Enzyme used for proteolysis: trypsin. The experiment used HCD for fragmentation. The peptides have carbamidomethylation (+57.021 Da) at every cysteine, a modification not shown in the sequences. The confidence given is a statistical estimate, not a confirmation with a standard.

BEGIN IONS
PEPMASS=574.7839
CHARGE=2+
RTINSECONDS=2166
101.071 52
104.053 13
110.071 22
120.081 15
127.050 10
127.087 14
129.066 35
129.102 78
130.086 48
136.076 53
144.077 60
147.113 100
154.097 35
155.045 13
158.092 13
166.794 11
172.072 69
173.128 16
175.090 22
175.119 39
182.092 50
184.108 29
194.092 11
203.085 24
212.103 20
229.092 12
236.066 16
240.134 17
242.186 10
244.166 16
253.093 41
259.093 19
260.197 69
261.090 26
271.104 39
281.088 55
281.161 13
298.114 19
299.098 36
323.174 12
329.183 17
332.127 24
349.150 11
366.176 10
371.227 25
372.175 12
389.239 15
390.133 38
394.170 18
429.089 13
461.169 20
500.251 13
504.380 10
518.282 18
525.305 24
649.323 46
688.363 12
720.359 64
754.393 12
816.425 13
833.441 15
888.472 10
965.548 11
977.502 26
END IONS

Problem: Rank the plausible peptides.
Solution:
#1 (carb)-QGSLAMEELK (very high, 99%)

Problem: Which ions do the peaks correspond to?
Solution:
101.071,Q immonium
104.053,M immonium
129.102,y1-H2O
130.086,y1-NH3
144.077,a1
147.113,y1
172.072,b1
229.092,b2
242.186,y2-H2O
260.197,y2
298.114,b3-H2O
299.098,b3-NH3
329.183,internal-GSLA
332.127,internal-AME
371.227,y3-H2O
372.175,internal-EEL
389.239,y3
390.133,internal-MEE
461.169,internal-AMEE
500.251,b5
518.282,y4
649.323,y5
720.359,y6
833.441,y7
977.502,y9

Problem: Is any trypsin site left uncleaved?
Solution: Zero missed sites.

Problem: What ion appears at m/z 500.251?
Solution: mz=500.251; ion=b5; description=the first 5 residues (QGSLA), charge 1+